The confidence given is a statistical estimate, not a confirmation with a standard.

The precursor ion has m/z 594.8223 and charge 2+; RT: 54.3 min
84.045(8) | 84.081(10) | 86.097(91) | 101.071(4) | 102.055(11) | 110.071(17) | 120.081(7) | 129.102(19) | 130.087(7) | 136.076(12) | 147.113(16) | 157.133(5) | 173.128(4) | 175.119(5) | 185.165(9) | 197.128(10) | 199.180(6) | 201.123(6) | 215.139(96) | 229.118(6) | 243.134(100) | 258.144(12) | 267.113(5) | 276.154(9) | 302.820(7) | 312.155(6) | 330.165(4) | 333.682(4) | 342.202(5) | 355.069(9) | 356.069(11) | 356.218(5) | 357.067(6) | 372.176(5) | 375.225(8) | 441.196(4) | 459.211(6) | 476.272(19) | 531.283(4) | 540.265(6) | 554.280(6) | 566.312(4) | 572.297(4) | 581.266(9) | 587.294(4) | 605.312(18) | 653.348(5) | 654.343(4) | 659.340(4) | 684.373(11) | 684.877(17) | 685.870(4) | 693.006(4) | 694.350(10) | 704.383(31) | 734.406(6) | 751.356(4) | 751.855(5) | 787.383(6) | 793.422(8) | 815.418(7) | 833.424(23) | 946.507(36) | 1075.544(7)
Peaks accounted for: 147.113 is y1, 276.154 is y2, 375.225 is y3, 476.272 is y4, 605.312 is y5, 704.383 is y6, 833.424 is y7, 946.507 is y8, 1075.544 is y9, 243.134 is b2, 356.218 is b3, 129.102 is y1-H2O, 130.087 is y1-NH3, 258.144 is y2-H2O, 815.418 is y7-H2O, 566.312 is b5-H2O, 215.139 is a2, 173.128 is int TV-CO, 201.123 is int TV, 229.118 is int EV, 312.155 is int VET-H2O, 330.165 is int VET, 342.202 is int LEV, 372.176 is int ELE, 459.211 is int EVET, 84.045 is immonium E-H2O, 84.081 is immonium K-NH3, 86.097 is immonium L/I, 102.055 is immonium E
Rank 1: LELEVETVEK
ID confidence: secure, 99%
Modifications: none | Molecular formula: C52H89N11O20 | Calculated mass: 1187.6285 Da | Mass error: +1.3 ppm | Intensity explained: 70% | Species: Mus musculus | Residues the ladder does not order: none

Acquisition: Organism of origin: Mus musculus. Sample details: strain: NRAS-mutated mouse melanoma cells; material: cultured melanoma cells; medium: HAM F-12 with 10% fetal bovine serum; extract: anti-ARAF immunoprecipitation, on-bead tryptic digest. The enzyme used for digestion was trypsin. Spectra from Q Exactive HF-X, fragmentation method HCD.